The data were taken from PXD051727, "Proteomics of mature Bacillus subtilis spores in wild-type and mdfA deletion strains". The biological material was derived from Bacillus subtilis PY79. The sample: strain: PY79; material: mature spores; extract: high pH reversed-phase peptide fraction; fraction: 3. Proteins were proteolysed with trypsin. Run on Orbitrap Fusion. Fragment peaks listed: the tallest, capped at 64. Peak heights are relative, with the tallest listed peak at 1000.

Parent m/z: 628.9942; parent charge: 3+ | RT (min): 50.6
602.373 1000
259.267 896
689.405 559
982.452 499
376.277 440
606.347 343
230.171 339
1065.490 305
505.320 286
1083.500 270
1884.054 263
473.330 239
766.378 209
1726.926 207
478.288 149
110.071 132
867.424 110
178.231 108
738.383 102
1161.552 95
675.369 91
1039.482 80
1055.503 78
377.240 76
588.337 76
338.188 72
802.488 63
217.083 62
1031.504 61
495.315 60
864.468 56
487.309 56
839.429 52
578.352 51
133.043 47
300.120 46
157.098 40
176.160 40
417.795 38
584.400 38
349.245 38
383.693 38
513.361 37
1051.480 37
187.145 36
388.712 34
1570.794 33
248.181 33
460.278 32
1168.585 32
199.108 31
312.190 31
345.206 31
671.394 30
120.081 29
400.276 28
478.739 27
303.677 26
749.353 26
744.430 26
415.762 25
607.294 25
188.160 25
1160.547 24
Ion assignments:
376.277: y1+
505.320: y2+
602.373: y3+
689.405: y4+
345.206: y4++
802.488: y5+
377.240: b1+
478.288: b2+
606.347: b3+
766.378: b4+
867.424: b5+
982.452: b6+
1083.500: b7+
487.309: y2-H2O+
671.394: y4-H2O+
460.278: b2-H2O+
588.337: b3-H2O+
749.353: b4-NH3+
1065.490: b7-H2O+
349.245: a1+
578.352: a3+
738.383: a4+
839.429: a5+
1055.503: a7+
217.083: int. TN[Deamidated]
120.081: immonium F
133.043: immonium C(cam)
230.171: cleaved tag
Call: [TMT6plex]-FTQC[Carbamidomethyl]TN[Deamidated]TISPEK[TMT6plex] - near certain, 99%
Modifications: a TMT 6/10/11-plex tag on the N-terminus, carbamidomethylation on C4, deamidation on N6 and a TMT 6/10/11-plex tag on K12
Molecular formula: C76[13C]8H135N17[15N]2O27S
Calculated monoisotopic mass: 1883.9705 Da
Mass error: -5.1 ppm
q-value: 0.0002
Precursor neutral mass: 1883.961 Da
Order not fixed by the main ion series: none